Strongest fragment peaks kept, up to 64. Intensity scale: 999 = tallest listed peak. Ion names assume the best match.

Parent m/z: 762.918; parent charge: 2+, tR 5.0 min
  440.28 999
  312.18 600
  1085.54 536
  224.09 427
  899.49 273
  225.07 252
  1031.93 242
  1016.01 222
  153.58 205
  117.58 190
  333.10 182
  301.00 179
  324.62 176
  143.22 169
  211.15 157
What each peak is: 440.28 (y3), 899.49 (b8), 1085.54 (b10)
Best match: VVQRSLTDADHRK
Conf.: 60%
Runners-up: none found
Measured neutral mass: 1523.821 Da

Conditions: Sampled organism(s): Nitrospira moscoviensis. Recorded for this sample: strain: M-1; genome: NZ_CP011801.1; material: cells; medium: NOB mineral salts medium with nitrite; setting: membrane bioreactor, steady state; extract: membrane protein fraction (DDM solubilised). Enzyme: trypsin. Spectra from Q Exactive.